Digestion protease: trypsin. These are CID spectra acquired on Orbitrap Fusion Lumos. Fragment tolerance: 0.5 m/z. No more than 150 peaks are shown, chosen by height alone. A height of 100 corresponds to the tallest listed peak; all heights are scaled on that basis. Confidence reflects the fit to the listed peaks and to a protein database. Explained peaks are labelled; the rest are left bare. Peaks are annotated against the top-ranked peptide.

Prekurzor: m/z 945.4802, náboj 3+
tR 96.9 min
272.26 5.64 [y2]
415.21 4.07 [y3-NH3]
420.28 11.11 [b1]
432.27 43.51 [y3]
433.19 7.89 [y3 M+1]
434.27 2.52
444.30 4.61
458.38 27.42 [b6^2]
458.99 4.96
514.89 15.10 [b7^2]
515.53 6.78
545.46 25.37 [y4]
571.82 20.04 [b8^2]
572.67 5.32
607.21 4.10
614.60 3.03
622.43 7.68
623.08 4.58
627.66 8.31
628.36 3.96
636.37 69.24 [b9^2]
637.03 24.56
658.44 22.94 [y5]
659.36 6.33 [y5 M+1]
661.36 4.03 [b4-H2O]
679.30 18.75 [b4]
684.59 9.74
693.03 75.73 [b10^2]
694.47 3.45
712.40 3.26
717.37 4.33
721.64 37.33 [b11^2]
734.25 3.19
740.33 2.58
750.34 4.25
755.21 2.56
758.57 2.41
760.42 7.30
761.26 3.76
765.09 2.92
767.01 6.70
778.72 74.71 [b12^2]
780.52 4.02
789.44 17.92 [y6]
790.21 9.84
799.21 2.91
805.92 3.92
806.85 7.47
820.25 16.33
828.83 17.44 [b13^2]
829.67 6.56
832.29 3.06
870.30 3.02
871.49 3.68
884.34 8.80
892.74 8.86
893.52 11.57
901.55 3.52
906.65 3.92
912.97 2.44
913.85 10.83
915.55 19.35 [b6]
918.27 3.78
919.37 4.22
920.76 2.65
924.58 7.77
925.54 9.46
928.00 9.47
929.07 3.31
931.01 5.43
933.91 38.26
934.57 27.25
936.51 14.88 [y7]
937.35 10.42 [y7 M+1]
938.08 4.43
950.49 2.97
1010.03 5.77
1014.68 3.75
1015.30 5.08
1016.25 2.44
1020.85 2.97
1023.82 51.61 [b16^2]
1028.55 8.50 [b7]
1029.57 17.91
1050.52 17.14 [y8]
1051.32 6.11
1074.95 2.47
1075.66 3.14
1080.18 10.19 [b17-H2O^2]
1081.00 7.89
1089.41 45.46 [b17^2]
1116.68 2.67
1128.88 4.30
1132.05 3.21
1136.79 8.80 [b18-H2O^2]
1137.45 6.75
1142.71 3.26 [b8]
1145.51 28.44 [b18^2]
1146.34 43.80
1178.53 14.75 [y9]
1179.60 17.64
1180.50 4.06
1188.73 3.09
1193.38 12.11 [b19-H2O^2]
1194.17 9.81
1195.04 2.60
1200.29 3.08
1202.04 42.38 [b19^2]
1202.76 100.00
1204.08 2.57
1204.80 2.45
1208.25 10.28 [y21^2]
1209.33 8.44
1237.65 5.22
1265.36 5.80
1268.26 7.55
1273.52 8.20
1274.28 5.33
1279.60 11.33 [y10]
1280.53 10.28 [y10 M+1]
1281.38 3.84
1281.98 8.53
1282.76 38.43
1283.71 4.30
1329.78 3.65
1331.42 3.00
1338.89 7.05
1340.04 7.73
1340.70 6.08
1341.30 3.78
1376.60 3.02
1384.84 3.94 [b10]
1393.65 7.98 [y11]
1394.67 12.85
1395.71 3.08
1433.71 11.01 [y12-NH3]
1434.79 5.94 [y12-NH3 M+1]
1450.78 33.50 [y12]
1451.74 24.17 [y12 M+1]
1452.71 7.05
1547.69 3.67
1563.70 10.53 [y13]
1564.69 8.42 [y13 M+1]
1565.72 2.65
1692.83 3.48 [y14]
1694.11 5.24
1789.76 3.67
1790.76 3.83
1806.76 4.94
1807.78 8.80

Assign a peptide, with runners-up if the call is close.
(tmtpro)-DTGTVHLNELGNTQNFMLLC(cam)PR [firm, 99%]

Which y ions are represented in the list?
y2, y3, y4, y5, y6, y7, y8, y9, y10, y11, y12, y13, y14 and y21.

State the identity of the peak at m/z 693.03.
What appears at m/z 693.03 is b10^2, namely the first 10 residues (DTGTVHLNEL), charge 2+.

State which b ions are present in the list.
b1, b4, b6, b7, b8, b9, b10, b11, b12, b13, b16, b17, b18 and b19.

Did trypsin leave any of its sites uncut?
None.